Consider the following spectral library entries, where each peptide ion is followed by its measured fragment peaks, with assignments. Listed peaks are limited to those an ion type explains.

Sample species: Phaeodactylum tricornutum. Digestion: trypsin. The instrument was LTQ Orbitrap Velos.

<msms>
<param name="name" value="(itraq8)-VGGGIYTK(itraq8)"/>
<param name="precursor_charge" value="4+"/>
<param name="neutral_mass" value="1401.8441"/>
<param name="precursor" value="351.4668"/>
<mz>136.076 226.162 237.123 265.118 276.685 285.155 305.209 349.211 358.216 404.278 405.755 434.259 451.315 461.299 491.282 518.320 534.348 552.363 575.342 660.431 688.426 697.413 715.427</mz>
<h>100 3 8 6 9 6 30 16 5 19 5 3 85 6 6 4 3 43 62 7 17 15 22</h>
<annotation>"immonium Y" "y1^2" "int YT-CO" "int YT" "y2^2" "int GGGI" "intact tag" "y3-H2O^2" "y3^2" "b1" "y4-H2O^2" "y5-H2O^2" "y1" "b2" "y7-H2O^2" "b3" "y2-H2O" "y2" "b4" "a5" "b5" "y3-H2O" "y3"</annotation>
</msms>
Est. probability: 99%

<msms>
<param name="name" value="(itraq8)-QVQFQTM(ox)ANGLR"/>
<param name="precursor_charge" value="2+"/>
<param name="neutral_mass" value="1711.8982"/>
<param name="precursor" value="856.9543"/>
<mz>101.071 112.086 158.091 175.119 328.199 345.224 405.273 433.268 442.242 459.273 504.341 530.303 532.335 613.338 632.400 660.396 714.388 779.475 807.469 824.956 842.450 935.529 989.515 1117.573 1216.646 1408.696</mz>
<h>8 4 10 38 7 23 16 100 9 6 12 13 32 5 5 27 10 12 15 18 13 8 27 41 40 5</h>
<annotation>"immonium Q" "immonium R-NH3" "y1-NH3" "y1" "y3-NH3" "y3" "a1" "b1" "y4-NH3" "y4" "a2" "y5" "b2" "y6-CH4SO" "a3" "b3" "y7-CH4SO" "a4" "b4" "prec-CH4SO^2" "y8-CH4SO" "b5" "y9-CH4SO" "y10-CH4SO" "y11-CH4SO" "b10-NH3"</annotation>
</msms>
Est. probability: 99%

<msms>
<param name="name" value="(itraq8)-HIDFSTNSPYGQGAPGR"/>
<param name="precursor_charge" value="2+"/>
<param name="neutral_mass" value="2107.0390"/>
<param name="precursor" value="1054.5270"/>
<mz>110.071 155.082 158.092 175.119 233.129 261.123 305.211 312.167 329.194 383.210 400.231 414.273 442.268 446.203 457.250 463.219 503.227 527.357 555.351 568.289 574.263 585.309 642.338 670.378 885.430 902.449 989.481 1086.508 1103.518 1119.560 1204.577 1206.606 1291.604 1421.624 1438.677 1536.682 1553.697 1649.745 1666.780 1667.786</mz>
<h>49 10 6 23 5 8 17 55 40 5 7 64 100 10 18 4 5 10 17 7 9 7 15 34 6 32 22 8 11 5 9 5 24 10 65 10 37 5 22 26</h>
<annotation>"immonium H" "int PG" "y1-NH3" "y1" "int PY-CO" "int PY" "intact tag" "y3-NH3" "y3" "y4-NH3" "y4" "a1" "b1" "int PYGQ" "y5" "int IDFS" "int PYGQG" "a2" "b2" "y6-NH3" "int PYGQGA" "y6" "y7" "b3" "y9-NH3" "y9" "y10" "y11-NH3" "y11" "b7" "y12" "b8" "y13" "y14-NH3" "y14" "y15-NH3" "y15" "y16-NH3" "y16" "y16+i"</annotation>
</msms>
Est. probability: 99%